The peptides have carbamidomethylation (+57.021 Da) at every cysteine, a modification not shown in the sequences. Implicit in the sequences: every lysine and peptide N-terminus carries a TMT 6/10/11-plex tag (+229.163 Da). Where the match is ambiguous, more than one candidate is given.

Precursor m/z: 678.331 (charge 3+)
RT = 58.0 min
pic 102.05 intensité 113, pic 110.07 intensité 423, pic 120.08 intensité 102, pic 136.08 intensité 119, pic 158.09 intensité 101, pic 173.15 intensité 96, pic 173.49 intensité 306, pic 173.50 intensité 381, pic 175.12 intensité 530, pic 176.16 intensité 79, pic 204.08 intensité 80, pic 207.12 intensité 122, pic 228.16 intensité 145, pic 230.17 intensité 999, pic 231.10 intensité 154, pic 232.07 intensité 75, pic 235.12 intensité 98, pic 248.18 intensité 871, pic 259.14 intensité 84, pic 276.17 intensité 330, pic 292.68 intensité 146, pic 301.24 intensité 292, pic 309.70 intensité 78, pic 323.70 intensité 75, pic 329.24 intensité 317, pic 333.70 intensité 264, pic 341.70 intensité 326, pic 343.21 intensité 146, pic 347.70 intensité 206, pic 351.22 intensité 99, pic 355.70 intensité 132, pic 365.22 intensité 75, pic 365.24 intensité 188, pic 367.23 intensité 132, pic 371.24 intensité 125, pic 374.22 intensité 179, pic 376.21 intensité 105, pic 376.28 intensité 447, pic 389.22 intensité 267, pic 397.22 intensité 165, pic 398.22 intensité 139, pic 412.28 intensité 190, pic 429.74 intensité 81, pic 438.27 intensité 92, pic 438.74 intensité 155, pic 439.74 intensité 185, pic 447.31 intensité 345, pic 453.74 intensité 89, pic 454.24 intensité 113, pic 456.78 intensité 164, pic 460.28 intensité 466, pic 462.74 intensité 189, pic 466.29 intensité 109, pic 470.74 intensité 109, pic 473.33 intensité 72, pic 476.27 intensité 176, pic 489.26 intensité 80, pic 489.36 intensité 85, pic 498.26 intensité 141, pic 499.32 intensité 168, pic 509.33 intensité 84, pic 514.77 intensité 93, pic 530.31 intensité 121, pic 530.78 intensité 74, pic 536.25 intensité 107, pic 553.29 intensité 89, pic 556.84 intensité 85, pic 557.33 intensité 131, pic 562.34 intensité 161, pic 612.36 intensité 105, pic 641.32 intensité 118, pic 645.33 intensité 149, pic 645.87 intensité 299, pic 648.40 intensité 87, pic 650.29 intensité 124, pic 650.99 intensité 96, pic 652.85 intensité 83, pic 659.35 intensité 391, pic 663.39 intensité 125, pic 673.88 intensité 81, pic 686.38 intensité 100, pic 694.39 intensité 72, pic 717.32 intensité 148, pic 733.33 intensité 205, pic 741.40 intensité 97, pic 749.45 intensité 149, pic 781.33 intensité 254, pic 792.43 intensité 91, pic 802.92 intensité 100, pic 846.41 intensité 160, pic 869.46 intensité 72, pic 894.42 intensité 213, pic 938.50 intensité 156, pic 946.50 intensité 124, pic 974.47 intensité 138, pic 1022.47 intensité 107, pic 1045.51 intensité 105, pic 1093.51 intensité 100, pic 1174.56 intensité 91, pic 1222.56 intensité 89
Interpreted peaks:
175.12 → y1 +R
276.17 → y2 +T
536.25 → y4 +ME
650.29 → y5 +N
781.33 → y6 +M
894.42 → y7 +I
1022.47 → y8 +Q
1093.51 → y9 +A
1222.56 → y10 +E
329.24 → b1 +V
476.27 → b2 +M(+15.99)
355.70 → b4++ +PH
470.74 → b6++ +TE
158.09 → y1-NH3
259.14 → y2-NH3
412.28 → b2-CH4SO
509.33 → b3-CH4SO
397.22 → b5-H2O++
301.24 → a1
102.05 → immonium E
110.07 → immonium H
230.17 → whole tag
First choice: VM(+15.99)PHTEAQIMNMETR - 0.90; VMPHTEAQIM(+15.99)NMETR - 0.05
PTMs: oxidation on M2; Monoisotopic mass: 2031.9743 Da; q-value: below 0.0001

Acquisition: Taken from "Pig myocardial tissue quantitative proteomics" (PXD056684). The sample is from Sus scrofa domesticus. Cleavage enzyme: trypsin. Acquired on Orbitrap Fusion with HCD.